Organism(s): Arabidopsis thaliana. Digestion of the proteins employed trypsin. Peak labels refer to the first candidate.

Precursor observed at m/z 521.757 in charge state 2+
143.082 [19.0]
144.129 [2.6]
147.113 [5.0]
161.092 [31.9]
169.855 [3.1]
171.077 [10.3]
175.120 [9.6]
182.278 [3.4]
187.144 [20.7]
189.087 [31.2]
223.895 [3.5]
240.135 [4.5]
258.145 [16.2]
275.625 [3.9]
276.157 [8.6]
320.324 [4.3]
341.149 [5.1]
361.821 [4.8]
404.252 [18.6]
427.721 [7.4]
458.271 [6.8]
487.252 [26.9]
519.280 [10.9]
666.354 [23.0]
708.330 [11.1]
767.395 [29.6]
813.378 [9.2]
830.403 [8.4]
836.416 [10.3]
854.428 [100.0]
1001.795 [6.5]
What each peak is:
ion	m/z
y1 +K	147.11
y2 +E	276.16
y3 +K	404.25
y4 +D	519.28
y5 +F	666.35
y6 +T	767.40
y7 +S	854.43
y7²⁺	427.72
b2 +ST	189.09
y2-H2O	258.15
y7-H2O	836.42
b2-H2O	171.08
a2	161.09
Best match: STSTFDKEK
Posterior probability: 99%
Chemical formula: C44H71N11O18; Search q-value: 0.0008; Observed mass: 1041.499 Da; Residues the ladder does not order: S1-T2